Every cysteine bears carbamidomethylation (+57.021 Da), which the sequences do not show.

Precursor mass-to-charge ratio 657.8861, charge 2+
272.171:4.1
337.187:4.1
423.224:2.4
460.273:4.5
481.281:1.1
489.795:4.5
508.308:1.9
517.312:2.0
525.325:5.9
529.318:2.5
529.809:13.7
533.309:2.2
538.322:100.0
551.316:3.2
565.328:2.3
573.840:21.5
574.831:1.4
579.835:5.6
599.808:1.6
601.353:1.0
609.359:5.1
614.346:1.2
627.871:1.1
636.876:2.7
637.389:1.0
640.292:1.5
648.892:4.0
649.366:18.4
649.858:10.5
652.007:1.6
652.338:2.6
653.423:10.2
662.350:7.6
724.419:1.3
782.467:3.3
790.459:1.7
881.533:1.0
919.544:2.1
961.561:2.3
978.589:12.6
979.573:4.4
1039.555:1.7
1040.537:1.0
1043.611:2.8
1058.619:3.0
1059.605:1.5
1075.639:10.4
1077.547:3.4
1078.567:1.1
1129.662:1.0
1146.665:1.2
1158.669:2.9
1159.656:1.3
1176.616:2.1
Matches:
  PAAPPVEKPRPR (almost certain, 99%)
PTMs: none | Elemental formula: C59H99N19O15 | Calculated monoisotopic mass: 1313.7568 Da | Matched intensity: 78% | Bonds covered: 9 of 11 | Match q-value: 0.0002 | Species: Myxococcus xanthus | Observed mass: 1313.758 Da | Peptide ends: one end was not made by the enzyme
Explained peaks:
m/z 538.322: y9(2+)
m/z 573.840: y10(2+)
m/z 649.366: parent-NH3(2+)
m/z 529.809: y9-NH3(2+)
m/z 978.589: y8
m/z 1075.639: y9
m/z 653.423: y5
m/z 662.350: b7
m/z 525.325: y4
m/z 609.359: y11(2+)
m/z 489.795: y8(2+)
m/z 272.171: y2
m/z 337.187: b4
m/z 782.467: y6
m/z 551.316: int(PPVEK)
m/z 1058.619: y9-NH3
m/z 1043.611: b10
m/z 529.318: y9-H2O(2+)
m/z 423.224: int(PPVE)
m/z 565.328: y10-NH3(2+)
m/z 961.561: y8-NH3
m/z 533.309: b6
m/z 1146.665: y10
m/z 481.281: y8-NH3(2+)
m/z 881.533: y7

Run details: Material from Myxococcus xanthus DK 1622 was analysed. The sample: strain: DK1622 background; material: cells. The peptides come from proteins digested with trypsin. Instrument used: Orbitrap Exploris 480. Fragmentation used: HCD.